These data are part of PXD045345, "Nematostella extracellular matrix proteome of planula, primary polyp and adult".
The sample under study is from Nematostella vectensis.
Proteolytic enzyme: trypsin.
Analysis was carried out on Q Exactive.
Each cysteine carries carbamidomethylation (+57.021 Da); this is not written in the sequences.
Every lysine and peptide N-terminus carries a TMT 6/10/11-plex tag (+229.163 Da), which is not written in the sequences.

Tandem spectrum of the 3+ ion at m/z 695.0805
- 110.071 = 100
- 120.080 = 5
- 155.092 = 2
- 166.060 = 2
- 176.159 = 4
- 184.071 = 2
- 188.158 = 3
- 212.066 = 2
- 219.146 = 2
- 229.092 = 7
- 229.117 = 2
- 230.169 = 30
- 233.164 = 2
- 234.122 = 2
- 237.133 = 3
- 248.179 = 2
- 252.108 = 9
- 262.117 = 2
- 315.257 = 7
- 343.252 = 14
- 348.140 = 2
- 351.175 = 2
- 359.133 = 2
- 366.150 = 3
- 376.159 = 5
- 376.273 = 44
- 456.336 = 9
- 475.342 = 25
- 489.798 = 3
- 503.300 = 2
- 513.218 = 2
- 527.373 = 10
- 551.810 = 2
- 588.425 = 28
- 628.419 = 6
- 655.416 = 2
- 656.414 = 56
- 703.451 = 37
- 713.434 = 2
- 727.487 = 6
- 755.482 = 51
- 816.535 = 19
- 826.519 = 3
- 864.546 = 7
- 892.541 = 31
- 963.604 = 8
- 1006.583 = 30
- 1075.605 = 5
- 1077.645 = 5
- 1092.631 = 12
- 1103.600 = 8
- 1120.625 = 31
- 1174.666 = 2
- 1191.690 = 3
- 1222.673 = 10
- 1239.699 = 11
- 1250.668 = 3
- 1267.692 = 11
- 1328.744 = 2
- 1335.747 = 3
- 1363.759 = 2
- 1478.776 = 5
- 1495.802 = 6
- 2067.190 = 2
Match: ILAEVHNNFIDLVK [0.99]
Modifications: only the fixed ones
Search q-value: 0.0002
Fragment ions:
immonium H	110.071
b(4)	656.414
b(5)	755.482
y(1)	376.273
y(4)	703.451
b(6)	892.541
b(8)	1120.625
cleaved tag	230.169
b(7)	1006.583
y(3)	588.425
y(2)	475.342
y(5)	816.535
b(1)	343.252
a(8)	1092.631
b(9)	1267.692
a(9)	1239.699
b(3)	527.373
b(2)	456.336
internal HN	252.108
y(6)	963.604
b(8)-NH3	1103.600
a(1)	315.257
internal NN	229.092
a(6)	864.546
a(4)	628.419
a(5)	727.487
b(11)	1495.802
b(11)-NH3	1478.776
y(7)	1077.645
internal NNF	376.159
immonium F	120.080
internal VH	237.133
y(8)	1191.690
internal HNN	366.150
b(9)-NH3	1250.668
b(8)-H2O++	551.810
y(9)	1328.744
internal VHN	351.175
internal NF-CO	234.122
internal EV	229.117
internal HNNF	513.218
y(8)-NH3	1174.666
b(10)-NH3	1363.759
internal NF	262.117